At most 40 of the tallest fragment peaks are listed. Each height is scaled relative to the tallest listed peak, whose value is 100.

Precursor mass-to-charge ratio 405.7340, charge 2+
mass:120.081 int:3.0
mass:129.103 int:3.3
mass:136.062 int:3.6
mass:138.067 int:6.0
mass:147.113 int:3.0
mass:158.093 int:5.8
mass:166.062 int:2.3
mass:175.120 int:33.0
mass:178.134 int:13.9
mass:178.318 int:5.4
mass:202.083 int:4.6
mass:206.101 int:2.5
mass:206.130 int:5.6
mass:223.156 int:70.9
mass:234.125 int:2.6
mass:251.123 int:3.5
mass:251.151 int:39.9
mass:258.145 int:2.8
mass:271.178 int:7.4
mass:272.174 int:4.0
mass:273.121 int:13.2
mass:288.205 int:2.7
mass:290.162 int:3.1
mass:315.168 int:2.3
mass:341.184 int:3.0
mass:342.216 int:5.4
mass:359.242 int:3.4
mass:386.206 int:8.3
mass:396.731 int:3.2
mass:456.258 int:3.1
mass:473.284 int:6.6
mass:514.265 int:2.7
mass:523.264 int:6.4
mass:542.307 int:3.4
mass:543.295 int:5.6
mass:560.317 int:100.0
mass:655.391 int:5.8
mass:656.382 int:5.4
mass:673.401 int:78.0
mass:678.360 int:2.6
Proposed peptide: HLSNALR
Chance of being right: 0.80
Also possible: HISNAIR (prob. 0.20)
What each peak is (best match): y5 at 560.317, y6 at 673.401, a2 at 223.156, b2 at 251.151, y1 at 175.120, internal SNA at 273.121, internal LSNA at 386.206, y2-17 at 271.178, y4 at 473.284, b5 at 523.264, y6-18 at 655.391, y1-17 at 158.093, y5-17 at 543.295, y3-17 at 342.216, y6-17 at 656.382, internal SN at 202.083, y5-18 at 542.307, y3 at 359.242, precursor-18^2 at 396.731, y4-17 at 456.258, y2 at 288.205, internal LSN at 315.168

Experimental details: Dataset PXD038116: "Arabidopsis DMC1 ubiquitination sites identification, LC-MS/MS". Recorded for this sample: organism: Arabidopsis thaliana; material: recombinant DMC1 protein purified from Escherichia coli; treatment: in vitro ubiquitination assay. Enzymatic digestion was performed using trypsin. MS instrument: Orbitrap Fusion Lumos.